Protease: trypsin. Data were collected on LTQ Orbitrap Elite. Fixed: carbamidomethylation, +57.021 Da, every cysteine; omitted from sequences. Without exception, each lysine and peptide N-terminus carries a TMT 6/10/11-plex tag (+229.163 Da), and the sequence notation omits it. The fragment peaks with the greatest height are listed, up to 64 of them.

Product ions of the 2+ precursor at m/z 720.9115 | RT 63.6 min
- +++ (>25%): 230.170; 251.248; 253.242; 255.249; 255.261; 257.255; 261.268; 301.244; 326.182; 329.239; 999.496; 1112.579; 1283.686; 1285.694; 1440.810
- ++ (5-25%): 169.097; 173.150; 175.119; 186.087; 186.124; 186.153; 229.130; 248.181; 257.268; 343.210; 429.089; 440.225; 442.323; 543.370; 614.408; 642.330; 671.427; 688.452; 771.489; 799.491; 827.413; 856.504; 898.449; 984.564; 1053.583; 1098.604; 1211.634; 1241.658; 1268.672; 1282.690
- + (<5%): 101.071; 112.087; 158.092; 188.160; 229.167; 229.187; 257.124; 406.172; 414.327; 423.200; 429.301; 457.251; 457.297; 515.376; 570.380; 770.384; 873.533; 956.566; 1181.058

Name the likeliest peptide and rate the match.
VLTAGQGQNPAR
Est. probability: 99%

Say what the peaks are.
175.119 y1 | 343.210 y3 | 457.251 y4 | 642.330 y6 | 770.384 y7 | 827.413 y8 | 898.449 y9 | 999.496 y10 | 1112.579 y11 | 329.239 b1 | 442.323 b2 | 543.370 b3 | 614.408 b4 | 671.427 b5 | 799.491 b6 | 856.504 b7 | 984.564 b8 | 1098.604 b9 | 158.092 y1-NH3 | 229.130 y2-NH3 | 326.182 y3-NH3 | 440.225 y4-NH3 | 301.244 a1 | 414.327 a2 | 515.376 a3 | 771.489 a6 | 956.566 a8 | 1440.810 parent | 257.124 int. AGQ | 101.071 immonium Q | 112.087 immonium R-NH3 | 230.170 cleaved tag